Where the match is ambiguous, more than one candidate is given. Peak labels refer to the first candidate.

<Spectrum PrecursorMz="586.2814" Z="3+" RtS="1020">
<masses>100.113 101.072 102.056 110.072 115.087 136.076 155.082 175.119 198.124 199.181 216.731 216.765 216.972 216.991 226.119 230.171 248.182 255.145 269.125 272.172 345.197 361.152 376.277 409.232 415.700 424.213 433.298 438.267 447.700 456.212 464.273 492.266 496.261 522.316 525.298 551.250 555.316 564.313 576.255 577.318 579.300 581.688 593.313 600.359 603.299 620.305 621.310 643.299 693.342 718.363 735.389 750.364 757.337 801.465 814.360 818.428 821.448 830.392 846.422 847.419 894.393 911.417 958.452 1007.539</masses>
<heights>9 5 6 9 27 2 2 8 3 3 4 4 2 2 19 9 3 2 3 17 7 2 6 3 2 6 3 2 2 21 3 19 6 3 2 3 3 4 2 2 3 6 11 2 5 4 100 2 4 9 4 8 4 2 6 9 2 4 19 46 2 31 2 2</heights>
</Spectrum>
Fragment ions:
* 175.119 = y(1) +R
* 272.172 = y(2) +P
* 409.232 = y(3) +H
* 496.261 = y(4) +S
* 643.299 = y(5) +M(ox)
* 757.337 = y(6) +N
* 814.360 = y(7) +G
* 911.417 = y(8) +P
* 456.212 = y(8)(2+)
* 345.197 = b(1) +(tmt)-D
* 492.266 = b(2) +F
* 621.310 = b(3) +E
* 718.363 = b(4) +P
* 846.422 = b(5) +Q
* 255.145 = y(2)-NH3
* 579.300 = y(5)-CH4SO
* 693.342 = y(6)-CH4SO
* 750.364 = y(7)-CH4SO
* 847.419 = y(8)-CH4SO
* 894.393 = y(8)-NH3
* 424.213 = y(8)-CH4SO(2+)
* 447.700 = y(8)-NH3(2+)
* 603.299 = b(3)-H2O
* 464.273 = a(2)
* 593.313 = a(3)
* 818.428 = a(5)
* 155.082 = internal PG
* 198.124 = internal PQ-CO
* 226.119 = internal PQ
* 269.125 = internal PGN
* 101.072 = immonium Q
* 102.056 = immonium E
* 110.072 = immonium H
* 230.171 = cleaved tag
ID: (tmt)-DFEPQPGNM(ox)SHPR
Estimated probability: 0.99
Modifications: a TMT 6/10/11-plex tag on the N-terminus and oxidation on M9
Formula: C72[13C]4H114N21[15N]O24S
Calculated mass: 1755.8202 Da
Bond coverage: 12 of 12
Organism: Rattus norvegicus
Observed mass: 1755.822 Da

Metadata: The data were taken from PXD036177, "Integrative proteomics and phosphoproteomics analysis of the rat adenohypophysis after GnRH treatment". The sample originates from Rattus norvegicus. Sample conditions: material: adenohypophysis; multiplexed conditions: negative control and GnRH (gonadorelin) treated. The peptides result from digestion with trypsin. Mass spectrometer: Q Exactive HF. Fragmentation method: HCD.